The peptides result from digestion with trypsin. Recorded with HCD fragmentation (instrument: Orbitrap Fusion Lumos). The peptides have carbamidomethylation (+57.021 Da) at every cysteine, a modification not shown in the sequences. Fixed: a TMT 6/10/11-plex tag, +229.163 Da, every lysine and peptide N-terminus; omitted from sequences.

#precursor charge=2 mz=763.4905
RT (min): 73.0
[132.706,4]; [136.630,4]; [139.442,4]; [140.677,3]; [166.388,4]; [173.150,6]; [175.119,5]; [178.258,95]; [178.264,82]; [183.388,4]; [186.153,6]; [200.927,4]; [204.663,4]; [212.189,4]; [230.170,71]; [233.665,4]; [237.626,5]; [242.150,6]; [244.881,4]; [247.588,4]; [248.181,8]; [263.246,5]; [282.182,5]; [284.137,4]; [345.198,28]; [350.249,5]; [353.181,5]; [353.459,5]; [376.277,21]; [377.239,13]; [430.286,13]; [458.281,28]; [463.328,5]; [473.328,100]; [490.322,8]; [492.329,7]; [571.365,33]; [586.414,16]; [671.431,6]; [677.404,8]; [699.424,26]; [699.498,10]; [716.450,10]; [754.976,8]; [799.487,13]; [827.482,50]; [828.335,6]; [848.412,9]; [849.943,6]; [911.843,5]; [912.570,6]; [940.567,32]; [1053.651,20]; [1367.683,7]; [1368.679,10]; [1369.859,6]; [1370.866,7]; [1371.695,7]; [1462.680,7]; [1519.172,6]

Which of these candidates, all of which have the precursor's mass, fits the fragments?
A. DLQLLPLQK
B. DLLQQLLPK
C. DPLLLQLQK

DLLQQLLPK, labeled B. Matched b and y ion counts: 4 for A, 12 for B and 2 for C.

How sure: 99%
What each peak is:
y2 473.33
whole tag 230.17
b5 827.48
b3 571.37
b6 940.57
b2 458.28
b1 345.20
b4 699.42
y1 376.28
b7 1053.65
y3 586.41
a2 430.29
a5 799.49
y4 699.50
prec-NH3++ 754.98
a6 912.57
a4 671.43
internal-LQ 242.15
y4++ 350.25